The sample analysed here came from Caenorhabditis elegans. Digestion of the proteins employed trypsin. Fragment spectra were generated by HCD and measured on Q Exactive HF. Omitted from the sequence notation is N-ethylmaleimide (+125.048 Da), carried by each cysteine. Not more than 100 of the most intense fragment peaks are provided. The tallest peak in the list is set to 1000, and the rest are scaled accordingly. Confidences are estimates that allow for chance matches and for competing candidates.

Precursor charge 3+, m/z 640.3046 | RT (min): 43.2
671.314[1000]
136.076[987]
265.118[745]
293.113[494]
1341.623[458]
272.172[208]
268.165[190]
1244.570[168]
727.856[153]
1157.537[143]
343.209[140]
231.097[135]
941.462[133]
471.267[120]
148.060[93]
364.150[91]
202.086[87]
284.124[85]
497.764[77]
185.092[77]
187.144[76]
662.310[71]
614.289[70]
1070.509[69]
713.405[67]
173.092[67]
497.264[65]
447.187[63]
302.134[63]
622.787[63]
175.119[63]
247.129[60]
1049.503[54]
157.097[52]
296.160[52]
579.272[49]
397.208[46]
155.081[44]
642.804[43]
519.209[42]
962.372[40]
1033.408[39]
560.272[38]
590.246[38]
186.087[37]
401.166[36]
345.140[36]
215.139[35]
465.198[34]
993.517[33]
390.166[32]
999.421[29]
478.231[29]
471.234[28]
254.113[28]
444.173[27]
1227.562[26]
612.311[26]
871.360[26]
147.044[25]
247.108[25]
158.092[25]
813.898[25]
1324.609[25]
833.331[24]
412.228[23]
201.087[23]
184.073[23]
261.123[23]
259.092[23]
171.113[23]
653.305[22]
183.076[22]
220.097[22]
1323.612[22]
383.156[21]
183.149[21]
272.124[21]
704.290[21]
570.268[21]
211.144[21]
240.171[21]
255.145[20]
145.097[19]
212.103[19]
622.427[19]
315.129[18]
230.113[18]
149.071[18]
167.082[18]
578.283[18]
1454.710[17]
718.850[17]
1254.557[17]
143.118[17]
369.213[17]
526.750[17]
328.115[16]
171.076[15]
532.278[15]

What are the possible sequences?
YEATLPSSECK[GG]QAPR
Reliability: secure

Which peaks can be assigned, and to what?
136.076 imm Y, 145.097 int. AT-CO, 155.081 int. AT-H2O, 157.097 int. PS-CO, 158.092 y1-NH3, 167.082 int. PS-H2O, 173.092 int. AT, 175.119 y1, 183.076 int. EA-H2O, 183.149 int. LP-CO, 185.092 int. PS, 187.144 int. TL-CO, 201.087 int. EA, 211.144 int. LP, 215.139 int. TL, 254.113 int. PSS-H2O, 255.145 y2-NH3, 265.118 a2, 272.124 int. PSS, 272.172 y2, 284.124 int. EAT-H2O, 293.113 b2, 302.134 int. EAT, 343.209 y3, 364.150 b3, 401.166 int. PSSE, 447.187 b4-H2O, 465.198 b4, 471.234 y6++, 471.267 y4, 526.750 y7-H2O++, 560.272 b5-H2O, 570.268 y8-H2O++, 578.283 b5, 579.272 y8++, 622.787 y9++, 662.310 y10-H2O++, 671.314 y10++, 713.405 y5, 718.850 y11-H2O++, 727.856 y11++, 813.898 y13++, 871.360 int. PSSECK[GG], 941.462 y6, 1070.509 y7, 1157.537 y8, 1244.570 y9, 1323.612 y10-H2O, 1324.609 y10-H2O 13C, 1341.623 y10, 1454.710 y11

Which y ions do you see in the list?
y1, y2, y3, y4, y5, y6, y7, y8, y9, y10, y11 and y13.

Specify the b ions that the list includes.
b2, b3, b4 and b5.